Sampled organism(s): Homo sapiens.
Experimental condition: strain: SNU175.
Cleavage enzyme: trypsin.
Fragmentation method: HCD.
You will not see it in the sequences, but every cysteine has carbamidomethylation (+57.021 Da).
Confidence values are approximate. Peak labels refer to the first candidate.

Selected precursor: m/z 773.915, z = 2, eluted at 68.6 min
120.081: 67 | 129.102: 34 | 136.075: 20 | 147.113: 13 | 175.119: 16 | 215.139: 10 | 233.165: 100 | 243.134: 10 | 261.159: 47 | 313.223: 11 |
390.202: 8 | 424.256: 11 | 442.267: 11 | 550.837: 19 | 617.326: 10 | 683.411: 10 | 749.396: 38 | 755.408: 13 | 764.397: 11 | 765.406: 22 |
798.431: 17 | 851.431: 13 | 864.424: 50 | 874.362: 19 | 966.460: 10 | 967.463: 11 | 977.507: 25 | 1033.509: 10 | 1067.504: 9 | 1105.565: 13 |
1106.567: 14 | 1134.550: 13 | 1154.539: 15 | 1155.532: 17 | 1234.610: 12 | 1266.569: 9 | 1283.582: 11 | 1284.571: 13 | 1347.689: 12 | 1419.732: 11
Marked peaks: 175.119 is y1, 749.396 is y7, 864.424 is y8, 977.507 is y9, 1105.565 is y10, 1234.610 is y11, 1347.689 is y12, 313.223 is b3, 442.267 is b4, 683.411 is b6, 798.431 is b7, 424.256 is b4-H2O, 765.406 is parent-NH3 2+, 215.139 is int. LE-CO, 243.134 is int. LE, 390.202 is int. FEL, 120.081 is immonium F, 1106.567 is y10 isotope
Peptide: KALEQLN(deam)GFELAGR [0.99]
Intensity explained: 46%; Bond coverage: 7 of 13; Source protein: RNA-binding protein 39 (RBM39, Q14498); Residues: 306-319; Residues whose order the peaks leave open: K1-A2, G8-G13